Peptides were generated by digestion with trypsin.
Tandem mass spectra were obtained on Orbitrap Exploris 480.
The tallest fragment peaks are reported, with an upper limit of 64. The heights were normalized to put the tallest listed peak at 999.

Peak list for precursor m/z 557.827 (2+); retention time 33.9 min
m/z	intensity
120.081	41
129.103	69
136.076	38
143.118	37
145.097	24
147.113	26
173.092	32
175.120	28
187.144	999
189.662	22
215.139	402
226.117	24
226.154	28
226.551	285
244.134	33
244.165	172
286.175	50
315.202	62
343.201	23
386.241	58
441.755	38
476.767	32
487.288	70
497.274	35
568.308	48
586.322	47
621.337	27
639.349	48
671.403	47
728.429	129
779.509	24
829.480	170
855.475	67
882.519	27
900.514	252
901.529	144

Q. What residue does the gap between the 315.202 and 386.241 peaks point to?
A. Here the gap is 71.039, a match for alanine (A) with its residue mass of 71.037.

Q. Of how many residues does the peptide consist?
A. 12 residues long.

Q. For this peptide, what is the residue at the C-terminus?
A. Lysine (K).

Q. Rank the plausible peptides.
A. TLATGIATAAPK, 0.99

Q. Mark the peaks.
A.
129.103	y1-H2O
145.097	int. AT-CO
147.113	y1
173.092	int. AT
187.144	a2
215.139	b2
226.154	y2-H2O
244.165	y2
286.175	b3
315.202	y3
386.241	y4
441.755	y10-H2O^2
487.288	y5
671.403	y7
728.429	y8
829.480	y9
900.514	y10

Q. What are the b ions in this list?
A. b2 and b3.

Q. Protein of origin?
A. Malate dehydrogenase (FOMPIDRAFT_1024432, S8FKK1, Fomitopsis schrenkii), residues 94 to 105.

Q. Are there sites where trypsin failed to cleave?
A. Zero missed sites.

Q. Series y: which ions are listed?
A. y1, y2, y3, y4, y5, y7, y8, y9 and y10.